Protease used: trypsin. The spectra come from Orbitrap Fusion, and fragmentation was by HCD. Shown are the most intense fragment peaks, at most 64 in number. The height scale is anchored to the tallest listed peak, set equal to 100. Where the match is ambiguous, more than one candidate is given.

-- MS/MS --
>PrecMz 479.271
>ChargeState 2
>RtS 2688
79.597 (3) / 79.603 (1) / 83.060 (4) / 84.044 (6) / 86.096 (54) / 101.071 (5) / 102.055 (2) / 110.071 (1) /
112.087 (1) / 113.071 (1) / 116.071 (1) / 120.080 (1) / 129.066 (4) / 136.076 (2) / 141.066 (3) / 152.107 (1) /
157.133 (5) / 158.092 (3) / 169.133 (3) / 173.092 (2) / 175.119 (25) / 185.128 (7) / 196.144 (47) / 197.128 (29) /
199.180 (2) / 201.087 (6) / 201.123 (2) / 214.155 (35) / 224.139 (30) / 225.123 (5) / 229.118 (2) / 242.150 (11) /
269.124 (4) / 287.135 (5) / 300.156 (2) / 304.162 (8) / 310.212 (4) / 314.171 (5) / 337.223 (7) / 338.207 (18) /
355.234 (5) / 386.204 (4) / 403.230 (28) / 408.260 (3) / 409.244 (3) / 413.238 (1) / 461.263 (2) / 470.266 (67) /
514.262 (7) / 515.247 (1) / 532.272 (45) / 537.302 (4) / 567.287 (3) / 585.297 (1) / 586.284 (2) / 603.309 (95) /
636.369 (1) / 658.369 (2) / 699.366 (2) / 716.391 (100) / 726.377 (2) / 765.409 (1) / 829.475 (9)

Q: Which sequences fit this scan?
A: QLLAEVER (0.99)

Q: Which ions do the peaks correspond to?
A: 84.044 is immonium E-H2O, 86.096 is immonium L/I, 101.071 is a1, 102.055 is immonium E, 112.087 is immonium R-NH3, 157.133 is internal LA-CO, 158.092 is y1-NH3, 173.092 is internal AE-CO, 175.119 is y1, 185.128 is internal LA, 201.087 is internal AE, 201.123 is internal EV-CO, 214.155 is a2, 224.139 is b2-H2O, 225.123 is b2-NH3, 229.118 is internal EV, 242.150 is b2, 287.135 is y2-NH3, 300.156 is internal AEV, 304.162 is y2, 314.171 is internal LAE, 337.223 is b3-H2O, 338.207 is b3-NH3, 355.234 is b3, 386.204 is y3-NH3, 403.230 is y3, 408.260 is b4-H2O, 409.244 is b4-NH3, 413.238 is internal LAEV, 470.266 is p-H2O++, 514.262 is y4-H2O, 515.247 is y4-NH3, 532.272 is y4, 537.302 is b5-H2O, 585.297 is y5-H2O, 586.284 is y5-NH3, 603.309 is y5, 636.369 is b6-H2O, 699.366 is y6-NH3, 716.391 is y6, 765.409 is b7-H2O, 829.475 is y7